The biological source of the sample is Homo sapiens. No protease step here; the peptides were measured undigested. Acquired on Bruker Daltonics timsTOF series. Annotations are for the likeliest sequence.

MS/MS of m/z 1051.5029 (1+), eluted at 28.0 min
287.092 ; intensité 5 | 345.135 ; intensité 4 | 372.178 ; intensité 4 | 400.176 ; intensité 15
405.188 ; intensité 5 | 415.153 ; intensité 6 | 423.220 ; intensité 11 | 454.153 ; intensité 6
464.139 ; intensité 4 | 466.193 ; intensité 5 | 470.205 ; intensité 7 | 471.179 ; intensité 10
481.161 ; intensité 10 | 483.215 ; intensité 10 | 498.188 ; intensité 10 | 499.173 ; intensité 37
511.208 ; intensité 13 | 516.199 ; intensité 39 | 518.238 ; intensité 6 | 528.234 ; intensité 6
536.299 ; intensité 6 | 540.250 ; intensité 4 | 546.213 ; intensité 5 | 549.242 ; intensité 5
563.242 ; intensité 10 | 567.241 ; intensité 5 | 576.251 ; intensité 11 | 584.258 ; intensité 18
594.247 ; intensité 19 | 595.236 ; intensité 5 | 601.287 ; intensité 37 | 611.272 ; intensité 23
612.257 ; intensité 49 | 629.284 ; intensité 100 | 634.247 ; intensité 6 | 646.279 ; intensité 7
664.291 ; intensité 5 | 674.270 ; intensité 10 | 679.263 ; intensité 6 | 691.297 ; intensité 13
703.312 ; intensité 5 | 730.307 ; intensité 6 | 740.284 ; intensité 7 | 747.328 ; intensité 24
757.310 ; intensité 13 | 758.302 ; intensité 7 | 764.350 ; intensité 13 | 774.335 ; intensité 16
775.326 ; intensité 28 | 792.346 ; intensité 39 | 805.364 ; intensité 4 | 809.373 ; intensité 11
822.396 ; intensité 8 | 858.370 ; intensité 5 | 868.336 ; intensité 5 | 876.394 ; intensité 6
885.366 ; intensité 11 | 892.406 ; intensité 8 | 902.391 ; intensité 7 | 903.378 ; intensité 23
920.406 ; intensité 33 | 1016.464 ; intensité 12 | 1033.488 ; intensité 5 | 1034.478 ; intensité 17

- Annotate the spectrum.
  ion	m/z
int DGN	287.092
b3+	345.135
int DGNI	400.176
int QDGN	415.153
y3+	423.220
b5-H2O+	498.188
b5-NH3+	499.173
b5+	516.199
y4+	536.299
a6+	601.287
b6-H2O+	611.272
b6-NH3+	612.257
b6+	629.284
a7+	764.350
b7-H2O+	774.335
b7-NH3+	775.326
b7+	792.346
y7-NH3+	805.364
y7+	822.396
a8+	892.406
b8-H2O+	902.391
b8-NH3+	903.378
b8+	920.406
p-H2O+	1033.488
p-NH3+	1034.478

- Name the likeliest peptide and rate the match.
  TQDGNIYQL
Chance of being right: 99%
Could also be: none

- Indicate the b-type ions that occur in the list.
  b3, b5, b6, b7 and b8.

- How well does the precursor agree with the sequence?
  That is an error of -2.4 ppm, since the calculated m/z is 1051.5055.